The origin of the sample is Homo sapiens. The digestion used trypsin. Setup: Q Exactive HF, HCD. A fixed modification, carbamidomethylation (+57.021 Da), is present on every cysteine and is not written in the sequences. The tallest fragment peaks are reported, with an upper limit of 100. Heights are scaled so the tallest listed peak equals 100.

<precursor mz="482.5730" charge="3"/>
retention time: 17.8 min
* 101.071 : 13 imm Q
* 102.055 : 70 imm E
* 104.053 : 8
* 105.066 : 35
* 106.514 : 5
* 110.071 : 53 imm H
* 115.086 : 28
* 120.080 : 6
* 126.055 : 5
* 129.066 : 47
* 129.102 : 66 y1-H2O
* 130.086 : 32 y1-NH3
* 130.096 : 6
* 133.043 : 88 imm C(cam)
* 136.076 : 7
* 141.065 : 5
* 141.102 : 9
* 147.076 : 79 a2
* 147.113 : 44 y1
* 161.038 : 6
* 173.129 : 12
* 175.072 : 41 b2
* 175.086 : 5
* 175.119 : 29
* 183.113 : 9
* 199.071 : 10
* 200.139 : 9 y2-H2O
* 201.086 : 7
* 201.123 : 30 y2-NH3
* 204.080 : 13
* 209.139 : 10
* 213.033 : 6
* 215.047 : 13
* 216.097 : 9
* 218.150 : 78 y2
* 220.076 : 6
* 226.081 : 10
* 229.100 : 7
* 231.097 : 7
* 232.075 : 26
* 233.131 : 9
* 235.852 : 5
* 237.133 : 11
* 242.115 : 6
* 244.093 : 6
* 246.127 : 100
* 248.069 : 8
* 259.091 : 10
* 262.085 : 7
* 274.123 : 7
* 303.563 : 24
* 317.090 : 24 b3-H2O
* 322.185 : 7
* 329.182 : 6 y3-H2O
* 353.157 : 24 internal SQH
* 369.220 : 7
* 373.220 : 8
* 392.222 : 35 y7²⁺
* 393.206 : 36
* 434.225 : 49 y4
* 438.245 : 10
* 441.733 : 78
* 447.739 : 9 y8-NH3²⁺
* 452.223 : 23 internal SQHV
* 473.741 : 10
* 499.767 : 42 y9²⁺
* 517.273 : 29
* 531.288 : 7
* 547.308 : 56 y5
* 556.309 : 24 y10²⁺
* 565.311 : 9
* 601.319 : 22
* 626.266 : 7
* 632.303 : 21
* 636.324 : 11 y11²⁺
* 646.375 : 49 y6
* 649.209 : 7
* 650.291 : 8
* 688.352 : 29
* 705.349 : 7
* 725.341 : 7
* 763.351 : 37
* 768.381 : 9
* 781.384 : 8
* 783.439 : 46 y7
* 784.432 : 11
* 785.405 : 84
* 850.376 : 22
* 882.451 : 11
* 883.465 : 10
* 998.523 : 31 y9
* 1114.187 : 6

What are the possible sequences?
SSCISQHVISEAK
Confidence in the match: 0.99

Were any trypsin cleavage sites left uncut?
No, none.

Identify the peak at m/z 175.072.
m/z 175.072 is labelled b2, which refers to the first 2 residues (SS), charge 1+.

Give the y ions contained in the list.
y1, y2, y4, y5, y6, y7, y9, y10 and y11.